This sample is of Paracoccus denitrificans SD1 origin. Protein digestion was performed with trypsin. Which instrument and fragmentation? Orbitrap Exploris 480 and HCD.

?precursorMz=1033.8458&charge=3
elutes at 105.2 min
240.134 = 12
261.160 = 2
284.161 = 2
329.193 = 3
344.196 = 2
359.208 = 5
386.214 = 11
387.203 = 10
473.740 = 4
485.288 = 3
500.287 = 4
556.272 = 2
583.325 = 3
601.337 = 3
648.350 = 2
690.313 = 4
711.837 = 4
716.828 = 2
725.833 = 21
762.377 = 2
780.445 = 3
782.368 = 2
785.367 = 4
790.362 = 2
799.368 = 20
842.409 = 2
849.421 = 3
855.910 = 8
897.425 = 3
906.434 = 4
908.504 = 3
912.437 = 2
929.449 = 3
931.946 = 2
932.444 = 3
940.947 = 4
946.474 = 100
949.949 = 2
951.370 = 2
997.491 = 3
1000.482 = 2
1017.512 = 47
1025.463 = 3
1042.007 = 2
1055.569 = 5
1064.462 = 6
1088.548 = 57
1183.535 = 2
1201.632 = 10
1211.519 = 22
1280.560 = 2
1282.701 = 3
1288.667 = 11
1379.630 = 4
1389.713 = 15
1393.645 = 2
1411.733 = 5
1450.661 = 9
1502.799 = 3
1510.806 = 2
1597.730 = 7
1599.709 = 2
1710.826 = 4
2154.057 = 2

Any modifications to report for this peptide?
No, there is none to report.

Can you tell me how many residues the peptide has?
Residue count: 30.

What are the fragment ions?
329.19 → y3 +PGR
386.21 → y4 +G
485.29 → y5 +V
648.35 → y6 +Y
849.42 → y8 +SN
946.47 → y9 +P
473.74 → y9^2
1017.51 → y10 +A
1088.55 → y11 +A
1201.63 → y12 +L
1288.67 → y13 +S
1389.71 → y14 +T
1502.80 → y15 +I
1064.46 → b10
1379.63 → b13 +FPA
690.31 → b13^2
1450.66 → b14 +A
725.83 → b14^2
1597.73 → b15 +F
799.37 → b15^2
1710.83 → b16 +I
855.91 → b16^2
906.43 → b17^2 +T
949.95 → b18^2 +S
1042.01 → b20^2 +LA
2154.06 → b21 +A
929.45 → y9-NH3
1000.48 → y10-NH3
716.83 → b14-H2O^2
790.36 → b15-H2O^2
897.43 → b17-H2O^2
940.95 → b18-H2O^2
997.49 → b19-H2O^2
240.13 → int. PAA
261.16 → int. LF
387.20 → int. FPAA
500.29 → int. PAAFI
601.34 → int. PAAFIT

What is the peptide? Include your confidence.
GETQEHGPDLFPAAFITSLAAPSNYVGPGR
How sure: firm

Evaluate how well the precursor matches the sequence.
Error in ppm: +1.9 (calculated m/z 1033.8439).

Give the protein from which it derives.
Endonuclease (Pden_2088, A1B3T6), residues 356 to 385.

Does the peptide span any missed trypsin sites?
None present.

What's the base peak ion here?
For m/z 946.474, the assignment is y9: the last 9 residues (PSNYVGPGR), charge 1+.